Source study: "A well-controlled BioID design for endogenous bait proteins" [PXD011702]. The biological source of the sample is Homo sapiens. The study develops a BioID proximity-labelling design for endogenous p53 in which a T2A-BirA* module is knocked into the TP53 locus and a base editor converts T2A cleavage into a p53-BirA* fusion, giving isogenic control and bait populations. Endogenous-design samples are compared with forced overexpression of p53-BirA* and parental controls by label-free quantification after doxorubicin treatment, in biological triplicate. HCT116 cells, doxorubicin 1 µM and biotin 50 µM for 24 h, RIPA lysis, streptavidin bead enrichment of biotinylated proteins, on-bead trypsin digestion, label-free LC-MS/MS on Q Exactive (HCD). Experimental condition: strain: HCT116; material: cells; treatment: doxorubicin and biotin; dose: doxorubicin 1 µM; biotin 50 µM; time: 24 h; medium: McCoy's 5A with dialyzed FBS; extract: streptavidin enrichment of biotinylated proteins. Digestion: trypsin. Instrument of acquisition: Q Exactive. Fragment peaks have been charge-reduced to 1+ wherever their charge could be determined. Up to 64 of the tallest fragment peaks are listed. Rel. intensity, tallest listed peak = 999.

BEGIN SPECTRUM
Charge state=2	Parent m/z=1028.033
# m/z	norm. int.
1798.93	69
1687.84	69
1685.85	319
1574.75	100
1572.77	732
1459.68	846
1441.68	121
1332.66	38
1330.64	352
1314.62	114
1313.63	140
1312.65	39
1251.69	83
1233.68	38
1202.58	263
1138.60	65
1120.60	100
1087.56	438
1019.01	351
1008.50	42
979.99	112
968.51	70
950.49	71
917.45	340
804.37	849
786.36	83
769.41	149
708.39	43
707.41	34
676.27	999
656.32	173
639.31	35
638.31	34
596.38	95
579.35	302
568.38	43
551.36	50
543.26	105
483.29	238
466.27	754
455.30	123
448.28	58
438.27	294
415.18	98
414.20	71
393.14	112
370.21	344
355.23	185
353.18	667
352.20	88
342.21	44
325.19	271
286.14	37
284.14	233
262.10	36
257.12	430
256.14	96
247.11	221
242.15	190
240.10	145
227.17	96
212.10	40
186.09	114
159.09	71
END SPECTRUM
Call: QGALLLEQDGIIKPWMGGE (99%)
Chemical formula: C92H147N23O28S
Matched intensity: 82%
Cleavages seen: 13 of 18
Source protein: Bifunctional ligase/repressor BirA (birA, P06709)
Organism: Escherichia coli
Termini: one end was not made by the enzyme
Stretches of unproven order: Q1-G2, G10-I11, P14-W15, G17-E19
Ions assigned: immonium W 159.09; b2 186.09; internal LL 227.17; b3-17 240.10; internal GAL 242.15; internal PW-28 256.14; b3 257.12; y3 262.10; internal PW 284.14; internal DGI 286.14; a4 342.21; b4-18 352.20; b4-17 353.18; internal GALL 355.23; b4 370.21; y4 393.14; internal QDGI 414.20; internal PWM 415.18; a5 455.30; b5-17 466.27; b5 483.29; a6 568.38; b6-17 579.35; b6 596.38; y6 676.27; b7-18 707.41; b7-17 708.39; y7-18 786.36; y7 804.37; y8 917.45; b9-18 950.49; b9 968.51; b10-17 1008.50; y10 1087.56; b11-18 1120.60; b11 1138.60; y11 1202.58; b12-18 1233.68; b12 1251.69; y12 1330.64; y13-18 1441.68; y13 1459.68; y14 1572.77; y15 1685.85; y16 1798.93